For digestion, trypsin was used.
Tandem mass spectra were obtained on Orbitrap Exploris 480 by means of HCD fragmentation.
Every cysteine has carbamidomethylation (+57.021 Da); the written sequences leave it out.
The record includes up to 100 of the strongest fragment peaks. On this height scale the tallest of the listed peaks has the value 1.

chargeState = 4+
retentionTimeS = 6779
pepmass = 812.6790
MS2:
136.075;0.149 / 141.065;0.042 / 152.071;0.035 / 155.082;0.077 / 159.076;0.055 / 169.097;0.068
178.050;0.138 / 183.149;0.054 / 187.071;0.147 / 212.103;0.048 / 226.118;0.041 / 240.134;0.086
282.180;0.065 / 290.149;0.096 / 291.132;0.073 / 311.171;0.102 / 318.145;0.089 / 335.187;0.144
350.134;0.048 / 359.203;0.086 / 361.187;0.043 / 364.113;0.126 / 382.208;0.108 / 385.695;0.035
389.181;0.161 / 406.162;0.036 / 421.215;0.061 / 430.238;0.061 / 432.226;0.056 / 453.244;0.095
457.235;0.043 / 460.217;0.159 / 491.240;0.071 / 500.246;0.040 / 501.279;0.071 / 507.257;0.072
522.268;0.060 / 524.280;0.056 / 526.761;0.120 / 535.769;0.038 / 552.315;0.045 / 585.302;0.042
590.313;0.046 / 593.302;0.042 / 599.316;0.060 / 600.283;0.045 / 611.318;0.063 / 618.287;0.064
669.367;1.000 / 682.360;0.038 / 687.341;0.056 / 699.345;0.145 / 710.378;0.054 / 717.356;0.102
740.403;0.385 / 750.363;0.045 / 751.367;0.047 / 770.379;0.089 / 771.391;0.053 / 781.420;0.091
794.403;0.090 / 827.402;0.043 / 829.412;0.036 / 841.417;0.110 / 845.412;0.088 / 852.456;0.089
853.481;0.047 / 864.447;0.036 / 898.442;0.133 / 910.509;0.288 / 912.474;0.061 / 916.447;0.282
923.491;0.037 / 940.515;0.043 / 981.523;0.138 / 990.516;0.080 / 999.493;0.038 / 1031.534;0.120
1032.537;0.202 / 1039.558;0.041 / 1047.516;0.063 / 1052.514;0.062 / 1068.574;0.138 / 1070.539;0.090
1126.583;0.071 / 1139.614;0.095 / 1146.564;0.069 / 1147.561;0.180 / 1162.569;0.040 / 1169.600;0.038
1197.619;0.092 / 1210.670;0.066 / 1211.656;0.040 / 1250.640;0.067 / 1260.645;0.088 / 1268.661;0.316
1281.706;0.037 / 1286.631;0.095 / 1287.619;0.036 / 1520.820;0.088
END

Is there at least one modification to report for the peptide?
No, none.

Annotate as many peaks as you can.
136.075 imm(Y), 141.065 int. GT-H2O, 155.082 int. PG, 159.076 int. GT, 169.097 int. AP, 212.103 b3-H2O+, 226.118 int. PQ, 240.134 int. AAP, 282.180 int. API, 311.171 int. AAPA, 318.145 int. PGY, 335.187 y7++, 359.203 y3+, 382.208 int. PAAAA, 389.181 int. PQY, 430.238 y4+, 453.244 int. PAAAAA, 460.217 int. PGYAA, 501.279 y5+, 618.287 b6+, 669.367 y7+, 687.341 int. PQYVQA, 699.345 b7-H2O+, 717.356 b7+, 740.403 y8+, 827.402 b8-H2O+, 845.412 b8+, 898.442 b9-H2O+, 910.509 y10+, 916.447 b9+, 990.516 y23++, 1068.574 y12+, 1126.583 b11+, 1139.614 y13+, 1197.619 b12+, 1250.640 b13-H2O+, 1268.661 b13+, 1520.820 y18+

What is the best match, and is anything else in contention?
AGTPQYVQAPIAAPGYAAPAAAAASAVAAPAAAPSR (firm)

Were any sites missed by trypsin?
No missed cleavages.

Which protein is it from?
Biotin carboxyl carrier protein of acetyl-CoA carboxylase (accB1, Q1MHI2, Rhizobium johnstonii), residues 42 to 77.

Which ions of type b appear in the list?
b6, b7, b8, b9, b11, b12 and b13.